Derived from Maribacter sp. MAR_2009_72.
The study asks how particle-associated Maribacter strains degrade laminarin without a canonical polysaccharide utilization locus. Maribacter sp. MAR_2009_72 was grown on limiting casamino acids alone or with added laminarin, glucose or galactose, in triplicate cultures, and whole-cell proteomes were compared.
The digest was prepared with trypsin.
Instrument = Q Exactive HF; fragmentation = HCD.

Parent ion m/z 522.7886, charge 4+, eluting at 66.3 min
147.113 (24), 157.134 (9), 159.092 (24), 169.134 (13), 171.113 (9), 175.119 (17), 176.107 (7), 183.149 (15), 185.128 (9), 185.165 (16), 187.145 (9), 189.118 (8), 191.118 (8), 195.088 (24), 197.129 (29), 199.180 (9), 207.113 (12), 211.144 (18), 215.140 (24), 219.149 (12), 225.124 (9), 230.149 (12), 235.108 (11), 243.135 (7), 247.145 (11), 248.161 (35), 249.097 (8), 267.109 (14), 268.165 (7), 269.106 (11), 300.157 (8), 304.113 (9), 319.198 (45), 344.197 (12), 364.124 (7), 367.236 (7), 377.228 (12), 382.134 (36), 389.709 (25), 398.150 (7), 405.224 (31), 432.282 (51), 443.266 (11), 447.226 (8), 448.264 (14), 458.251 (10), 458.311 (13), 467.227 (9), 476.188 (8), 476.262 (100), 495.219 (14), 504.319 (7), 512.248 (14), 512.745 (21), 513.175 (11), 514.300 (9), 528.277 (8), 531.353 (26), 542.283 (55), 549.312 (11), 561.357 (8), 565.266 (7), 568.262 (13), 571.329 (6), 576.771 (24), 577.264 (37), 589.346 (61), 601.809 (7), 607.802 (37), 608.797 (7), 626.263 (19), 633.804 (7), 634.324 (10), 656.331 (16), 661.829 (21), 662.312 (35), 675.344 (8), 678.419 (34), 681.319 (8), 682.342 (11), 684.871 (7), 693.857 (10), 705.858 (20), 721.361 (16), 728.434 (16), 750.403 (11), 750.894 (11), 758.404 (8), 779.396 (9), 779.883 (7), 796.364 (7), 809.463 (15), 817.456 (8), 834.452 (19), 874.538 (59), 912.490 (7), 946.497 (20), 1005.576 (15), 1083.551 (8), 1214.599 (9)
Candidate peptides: {"HGPIALIDEHMPVFVIATK": "confident"}
PTMs: none; Chemical formula: C97H154N24O25S; Calculated monoisotopic mass: 2087.1238 Da; Mass error: +0.7 ppm; Matched intensity: 61%; Bonds covered: 16 of 18; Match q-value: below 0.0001; Measured neutral mass: 2087.125 Da
Interpreted peaks: 147.113 -> y1+ +K, 248.161 -> y2+ +T, 319.198 -> y3+ +A, 432.282 -> y4+ +I, 531.353 -> y5+ +V, 678.419 -> y6+ +F, 874.538 -> y8+ +PV, 1005.576 -> y9+ +M, 693.857 -> y12++ +DEH, 750.403 -> y13++ +I, 195.088 -> b2+ +HG, 405.224 -> b4+ +PI, 476.262 -> b5+ +A, 589.346 -> b6+ +L, 817.456 -> b8+ +ID, 946.497 -> b9+ +E, 1083.551 -> b10+ +H, 542.283 -> b10++, 1214.599 -> b11+ +M, 607.802 -> b11++, 656.331 -> b12++ +P, 705.858 -> b13++ +V, 779.396 -> b14++ +F, 230.149 -> y2-H2O+, 458.251 -> b5-H2O+, 571.329 -> b6-H2O+, 377.228 -> a4+, 448.264 -> a5+, 157.134 -> int(IA-CO), 169.134 -> int(PV-CO), 183.149 -> int(PI-CO), 185.128 -> int(IA), 197.129 -> int(PV), 211.144 -> int(PI), 219.149 -> int(VF-CO), 247.145 -> int(VF), 249.097 -> int(EH-H2O), 267.109 -> int(EH), 268.165 -> int(GPI), 269.106 -> int(HM), 344.197 -> int(PVF), 364.124 -> int(DEH-H2O), 382.134 -> int(DEH), 398.150 -> int(EHM), 443.266 -> int(PVFV), 495.219 -> int(IDEH), 513.175 -> int(DEHM)